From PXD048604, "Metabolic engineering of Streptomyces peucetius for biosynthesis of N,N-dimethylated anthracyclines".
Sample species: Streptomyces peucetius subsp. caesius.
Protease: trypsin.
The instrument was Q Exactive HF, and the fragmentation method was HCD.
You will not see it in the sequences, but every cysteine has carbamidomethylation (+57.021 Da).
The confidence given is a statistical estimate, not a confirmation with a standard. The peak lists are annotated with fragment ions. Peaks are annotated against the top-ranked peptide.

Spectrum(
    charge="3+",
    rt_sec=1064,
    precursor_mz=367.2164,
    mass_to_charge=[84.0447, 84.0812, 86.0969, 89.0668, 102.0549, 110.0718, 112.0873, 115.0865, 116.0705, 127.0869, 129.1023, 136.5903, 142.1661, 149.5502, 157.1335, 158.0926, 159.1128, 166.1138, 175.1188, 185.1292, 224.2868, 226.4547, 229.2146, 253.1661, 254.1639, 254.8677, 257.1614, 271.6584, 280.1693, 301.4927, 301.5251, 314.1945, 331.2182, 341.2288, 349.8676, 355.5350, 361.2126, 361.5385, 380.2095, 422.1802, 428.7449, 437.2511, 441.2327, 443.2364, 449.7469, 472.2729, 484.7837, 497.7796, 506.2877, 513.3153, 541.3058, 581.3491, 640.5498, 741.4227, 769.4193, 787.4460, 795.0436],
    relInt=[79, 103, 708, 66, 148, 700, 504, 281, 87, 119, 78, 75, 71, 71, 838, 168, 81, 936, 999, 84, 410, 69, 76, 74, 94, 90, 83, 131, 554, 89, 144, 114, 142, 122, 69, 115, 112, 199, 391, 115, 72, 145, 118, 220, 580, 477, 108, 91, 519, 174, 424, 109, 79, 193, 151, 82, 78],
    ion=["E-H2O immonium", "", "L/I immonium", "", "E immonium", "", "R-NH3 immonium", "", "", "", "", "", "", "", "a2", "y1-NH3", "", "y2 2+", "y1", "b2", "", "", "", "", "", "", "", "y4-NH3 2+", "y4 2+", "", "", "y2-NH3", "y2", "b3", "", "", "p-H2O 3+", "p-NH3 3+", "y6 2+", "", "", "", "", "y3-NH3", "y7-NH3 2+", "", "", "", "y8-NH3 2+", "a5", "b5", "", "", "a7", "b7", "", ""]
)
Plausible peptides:
  ALRAEVERR (98%)
Calculated mass: 1098.6258 Da
Error: +1.4 ppm
Bonds covered: 5 of 8
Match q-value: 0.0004
Observed mass: 1098.627 Da
Order taken from the database: A1-L2, A4-E5, V6-E7